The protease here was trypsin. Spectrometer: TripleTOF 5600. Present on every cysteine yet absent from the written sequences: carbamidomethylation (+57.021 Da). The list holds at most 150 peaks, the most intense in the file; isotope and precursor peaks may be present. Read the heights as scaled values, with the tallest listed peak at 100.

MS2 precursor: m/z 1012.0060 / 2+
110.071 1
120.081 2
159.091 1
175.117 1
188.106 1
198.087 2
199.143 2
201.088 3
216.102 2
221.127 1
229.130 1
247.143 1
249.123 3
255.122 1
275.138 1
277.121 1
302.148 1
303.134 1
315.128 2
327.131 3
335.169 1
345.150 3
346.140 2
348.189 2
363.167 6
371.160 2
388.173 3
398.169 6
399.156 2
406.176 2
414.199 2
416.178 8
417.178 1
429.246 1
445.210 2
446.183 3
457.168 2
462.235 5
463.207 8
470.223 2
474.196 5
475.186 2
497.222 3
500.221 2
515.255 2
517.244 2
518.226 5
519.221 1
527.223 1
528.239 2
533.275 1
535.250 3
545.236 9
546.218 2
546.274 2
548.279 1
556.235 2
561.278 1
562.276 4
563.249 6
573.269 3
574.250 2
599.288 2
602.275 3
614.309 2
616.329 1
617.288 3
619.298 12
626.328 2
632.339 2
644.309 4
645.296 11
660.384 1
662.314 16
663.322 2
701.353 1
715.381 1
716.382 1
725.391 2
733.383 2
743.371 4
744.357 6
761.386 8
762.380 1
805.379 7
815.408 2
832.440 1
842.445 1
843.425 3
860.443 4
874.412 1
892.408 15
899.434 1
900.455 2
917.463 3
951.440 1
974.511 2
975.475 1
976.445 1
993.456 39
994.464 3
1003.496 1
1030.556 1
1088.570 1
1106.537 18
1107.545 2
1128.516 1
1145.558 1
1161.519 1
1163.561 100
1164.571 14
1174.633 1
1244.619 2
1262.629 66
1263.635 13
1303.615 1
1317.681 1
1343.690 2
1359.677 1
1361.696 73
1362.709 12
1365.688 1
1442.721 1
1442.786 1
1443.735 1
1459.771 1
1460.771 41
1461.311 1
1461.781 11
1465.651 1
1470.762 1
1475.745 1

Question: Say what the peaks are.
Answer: 120.081 = imm. F, 159.091 = imm. W, 175.117 = y1, 199.143 = internal VV, 201.088 = b2, 221.127 = internal TF-28, 229.130 = y2-17, 247.143 = internal FV, 249.123 = internal TF, 315.128 = b3, 348.189 = internal TFV, 363.167 = internal NTF, 388.173 = y3-18, 398.169 = b4-18, 399.156 = b4-17, 416.178 = b4, 417.178 = b4 isotope, 446.183 = y4-17, 462.235 = internal NTFV, 463.207 = y4, 535.250 = a5, 545.236 = b5-18, 546.218 = b5-17, 562.276 = y5, 563.249 = b5, 602.275 = y6-17, 619.298 = y6, 644.309 = b6-18, 645.296 = b6-17, 662.314 = b6, 663.322 = b6 isotope, 733.383 = a7, 743.371 = b7-18, 744.357 = b7-17, 761.386 = b7, 805.379 = y7, 842.445 = b8-18, 843.425 = b8-17, 860.443 = b8, 892.408 = y8, 900.455 = b9-17, 917.463 = b9, 993.456 = y9, 994.464 = y9 isotope, 1003.496 = precursor-17^2, 1030.556 = b10, 1106.537 = y10, 1107.545 = y10 isotope, 1145.558 = y11-18, 1163.561 = y11, 1164.571 = y11 isotope, 1244.619 = y12-18, 1262.629 = y12, 1263.635 = y12 isotope, 1343.690 = y13-18, 1361.696 = y13, 1362.709 = y13 isotope, 1460.771 = y14, 1461.781 = y14 isotope

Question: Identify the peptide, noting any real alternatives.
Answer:
  AENTFVVVGITSWGVGCAR: 0.99

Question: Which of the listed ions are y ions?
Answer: y1, y4, y5, y6, y7, y8, y9, y10, y11, y12, y13 and y14.